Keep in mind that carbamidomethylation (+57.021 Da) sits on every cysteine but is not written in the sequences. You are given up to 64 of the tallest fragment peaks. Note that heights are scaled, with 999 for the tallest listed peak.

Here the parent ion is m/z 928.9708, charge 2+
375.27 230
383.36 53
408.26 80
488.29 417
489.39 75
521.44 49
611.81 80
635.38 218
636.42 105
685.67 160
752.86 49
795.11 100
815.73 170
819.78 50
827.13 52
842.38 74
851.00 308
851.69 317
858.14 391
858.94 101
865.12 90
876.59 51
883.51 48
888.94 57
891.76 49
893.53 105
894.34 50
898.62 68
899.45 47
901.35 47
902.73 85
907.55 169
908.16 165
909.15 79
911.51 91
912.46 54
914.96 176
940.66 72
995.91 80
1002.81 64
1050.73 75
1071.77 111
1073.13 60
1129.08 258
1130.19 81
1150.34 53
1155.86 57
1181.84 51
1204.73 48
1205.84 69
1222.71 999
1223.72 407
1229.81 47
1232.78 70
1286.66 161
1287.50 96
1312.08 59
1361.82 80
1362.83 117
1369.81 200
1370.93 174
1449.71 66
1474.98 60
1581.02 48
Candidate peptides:
#1 [Carbamyl]-IAFLFPGQGSQFIGM[Oxidation]GK 90%
Mods: carbamylation on the N-terminus and oxidation on M15; Elemental formula: C86H129N21O23S; Theoretical neutral mass: 1855.9291 Da; Precursor mass error: -1.1 ppm; Share of listed intensity explained: 49%; Bonds covered: 9 of 16; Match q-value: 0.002; From protein: Malonyl CoA-acyl carrier protein transacylase (fabD, P71019); Location: 4-20; Order not shown by the fragments: P6-Q8, S10-F12, G14-K17
Annotation:
  408.26 y4
  521.44 y5
  883.51 y8
  940.66 y9
  1222.71 y12
  611.81 y12^2
  1369.81 y13
  685.67 y13^2
  815.73 y15^2
  851.00 y16^2
  375.27 b3
  488.29 b4
  635.38 b5
  1449.71 b13
  1050.73 y10-18
  1204.73 y12-18
  489.39 b4+i
  636.42 b5+i
  1223.72 y12+i
  1370.93 y13+i

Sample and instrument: Source organism: Bacillus subtilis subsp. subtilis str. 168. Proteins were subjected to digestion with trypsin. Dissociation method: CID. Fragments were measured at unit resolution, so match them within 0.5 m/z.